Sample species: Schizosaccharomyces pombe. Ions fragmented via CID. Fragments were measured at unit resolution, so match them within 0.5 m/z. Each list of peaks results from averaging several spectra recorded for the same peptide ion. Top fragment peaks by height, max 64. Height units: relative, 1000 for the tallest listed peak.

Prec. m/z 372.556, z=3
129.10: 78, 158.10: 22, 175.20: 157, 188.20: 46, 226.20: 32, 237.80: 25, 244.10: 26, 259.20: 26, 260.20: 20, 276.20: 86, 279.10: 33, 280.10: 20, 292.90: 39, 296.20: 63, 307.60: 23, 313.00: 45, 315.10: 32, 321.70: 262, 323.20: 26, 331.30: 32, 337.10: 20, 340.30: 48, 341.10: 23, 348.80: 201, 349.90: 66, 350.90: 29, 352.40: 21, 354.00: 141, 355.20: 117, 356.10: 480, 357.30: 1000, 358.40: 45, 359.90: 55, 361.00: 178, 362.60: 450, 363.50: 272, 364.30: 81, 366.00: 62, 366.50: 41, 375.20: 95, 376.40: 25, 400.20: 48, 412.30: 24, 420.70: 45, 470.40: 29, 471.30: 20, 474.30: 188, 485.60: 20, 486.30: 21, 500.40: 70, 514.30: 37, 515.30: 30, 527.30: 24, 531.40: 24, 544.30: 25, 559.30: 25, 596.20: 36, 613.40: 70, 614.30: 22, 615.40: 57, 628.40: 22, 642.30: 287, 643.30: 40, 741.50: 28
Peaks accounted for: 158.10 (y(1)-NH3) | 175.20 (y(1)) | 276.20 (y(2)) | 321.70 (b(6)(2+)) | 357.30 (y(3)-H2O) | 358.40 (y(3)-H2O M+1) | 362.60 (b(7)-H2O(2+) or b(7)-NH3(2+)) | 375.20 (y(3)) | 376.40 (y(3) M+1) | 400.20 (b(4)) | 420.70 (b(8)(2+)) | 474.30 (y(4)) | 514.30 (b(5)) | 642.30 (b(6)) | 643.30 (b(6) M+1) | 741.50 (b(7))
Plausible peptides:
#1 KSAINQVVTR | 0.99
Modified residues: none; Formula: C47H86N16O15; Calculated mass: 1114.6459 Da; Intensity explained: 49%; Bond coverage: 6 of 9; Organism: Schizosaccharomyces pombe